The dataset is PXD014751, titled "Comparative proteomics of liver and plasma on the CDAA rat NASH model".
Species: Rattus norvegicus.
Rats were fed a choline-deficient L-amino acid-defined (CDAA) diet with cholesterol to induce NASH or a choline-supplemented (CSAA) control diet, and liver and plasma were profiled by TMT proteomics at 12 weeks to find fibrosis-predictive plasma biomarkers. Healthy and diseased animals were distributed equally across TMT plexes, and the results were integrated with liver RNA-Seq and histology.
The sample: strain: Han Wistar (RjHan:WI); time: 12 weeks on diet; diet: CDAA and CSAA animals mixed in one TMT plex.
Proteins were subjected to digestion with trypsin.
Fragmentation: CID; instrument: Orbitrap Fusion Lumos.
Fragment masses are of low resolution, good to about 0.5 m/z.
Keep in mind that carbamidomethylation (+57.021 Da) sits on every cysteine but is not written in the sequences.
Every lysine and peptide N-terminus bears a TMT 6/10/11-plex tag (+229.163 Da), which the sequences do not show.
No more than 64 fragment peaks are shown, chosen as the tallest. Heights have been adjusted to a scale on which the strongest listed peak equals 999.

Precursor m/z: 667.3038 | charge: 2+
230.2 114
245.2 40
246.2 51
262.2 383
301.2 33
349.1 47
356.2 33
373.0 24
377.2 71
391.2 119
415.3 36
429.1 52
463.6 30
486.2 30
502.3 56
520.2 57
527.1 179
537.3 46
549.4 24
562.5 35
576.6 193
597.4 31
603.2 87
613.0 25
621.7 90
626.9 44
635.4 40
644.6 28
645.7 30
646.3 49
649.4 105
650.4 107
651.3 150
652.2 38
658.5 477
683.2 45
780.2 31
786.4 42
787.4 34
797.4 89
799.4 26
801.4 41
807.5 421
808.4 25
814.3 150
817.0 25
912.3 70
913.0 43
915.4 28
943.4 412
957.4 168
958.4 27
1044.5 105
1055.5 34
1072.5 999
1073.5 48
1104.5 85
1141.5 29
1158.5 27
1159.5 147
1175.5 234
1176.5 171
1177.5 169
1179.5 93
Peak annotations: 1072.5 b6, 658.5 parent-H2O^2+, 943.4 b5, 262.2 y2, 957.4 y7, 651.3 b3, 814.3 b4, 1159.5 b7, 391.2 y3, 1044.5 a6, 797.4 y6, 377.2 b1, 520.2 y4, 502.3 y4-H2O, 1073.5 b6 isotope, 537.3 b2, 786.4 a4, 245.2 y2-NH3, 652.2 b3 isotope, 1055.5 b6-NH3, 1141.5 b7-H2O, 915.4 a5, 958.4 y7 isotope
Assignment: FCNYEESR
Estimated confidence: very strong
Competing matches: -
PTMs: only the fixed ones; Monoisotopic mass: 1332.5971 Da; Precursor error: -3.1 ppm; Intensity explained: 55%; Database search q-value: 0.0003; Source protein: 4-aminobutyrate aminotransferase, mitochondrial (Abat, P50554); Location: 74-81; Observed mass: 1332.593 Da; Peptide ends: one end was not made by the enzyme; Order not shown by the fragments: none